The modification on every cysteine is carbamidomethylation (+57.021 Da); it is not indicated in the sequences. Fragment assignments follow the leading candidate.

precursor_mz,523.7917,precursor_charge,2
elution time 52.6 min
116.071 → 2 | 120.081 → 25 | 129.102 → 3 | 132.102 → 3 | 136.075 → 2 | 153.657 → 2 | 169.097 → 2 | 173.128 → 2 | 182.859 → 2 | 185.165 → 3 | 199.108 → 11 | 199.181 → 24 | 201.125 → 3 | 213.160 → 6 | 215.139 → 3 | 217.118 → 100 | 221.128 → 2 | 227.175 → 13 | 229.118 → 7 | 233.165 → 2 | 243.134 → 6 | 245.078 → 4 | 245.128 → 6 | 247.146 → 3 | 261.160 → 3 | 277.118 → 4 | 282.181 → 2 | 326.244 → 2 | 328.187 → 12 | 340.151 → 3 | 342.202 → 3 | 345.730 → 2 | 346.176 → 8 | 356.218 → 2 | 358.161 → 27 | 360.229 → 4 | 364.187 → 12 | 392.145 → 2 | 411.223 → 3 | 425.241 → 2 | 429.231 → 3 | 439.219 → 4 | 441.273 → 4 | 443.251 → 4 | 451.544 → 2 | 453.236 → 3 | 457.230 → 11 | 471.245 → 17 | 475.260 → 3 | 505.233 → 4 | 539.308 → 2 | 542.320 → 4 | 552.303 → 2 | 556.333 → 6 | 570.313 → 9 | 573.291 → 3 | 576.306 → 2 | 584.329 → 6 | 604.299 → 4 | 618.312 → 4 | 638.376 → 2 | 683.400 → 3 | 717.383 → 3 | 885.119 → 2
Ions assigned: 217.118 -> y2 +PT; 364.187 -> y3 +F; 227.175 -> b2 +IL; 356.218 -> b3 +E; 471.245 -> b4 +D; 584.329 -> b5 +L; 683.400 -> b6 +V; 199.108 -> y2-H2O; 346.176 -> y3-H2O; 453.236 -> b4-H2O; 199.181 -> a2; 443.251 -> a4; 556.333 -> a5; 185.165 -> internal LV-CO; 201.125 -> internal DL-CO; 213.160 -> internal LV; 215.139 -> internal LE-CO; 229.118 -> internal DL; 243.134 -> internal LE; 245.078 -> internal ED; 245.128 -> internal FP; 247.146 -> internal VF; 328.187 -> internal DLV; 340.151 -> internal LED-H2O; 358.161 -> internal LED; 360.229 -> internal LVF; 457.230 -> internal EDLV; 120.081 -> imm. F
Candidate: ILEDLVFPT
Confidence in the match: 99%
Modifications: none
Elemental formula: C50H79N9O15
Calculated mass: 1045.5696 Da
Explained intensity: 76%
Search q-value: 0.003
Protein match: Small ribosomal subunit protein eS7A (RPS7A, P26786)
Position in protein: 125-133
Observed mass: 1045.569 Da
Specificity: one end was not made by the enzyme
Stretches of unproven order: P8-T9

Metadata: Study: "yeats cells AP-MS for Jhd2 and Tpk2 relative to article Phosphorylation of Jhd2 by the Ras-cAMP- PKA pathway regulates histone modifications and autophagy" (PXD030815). The sample originates from Saccharomyces cerevisiae. Sample conditions: material: affinity-purified protein complexes from cell lysate; medium: YPD rich medium; time: grown to OD600 1.0; extract: anti-FLAG or IgG bead affinity purification, on-bead trypsin digest. Protease: trypsin. Measured on Q Exactive HF (HCD).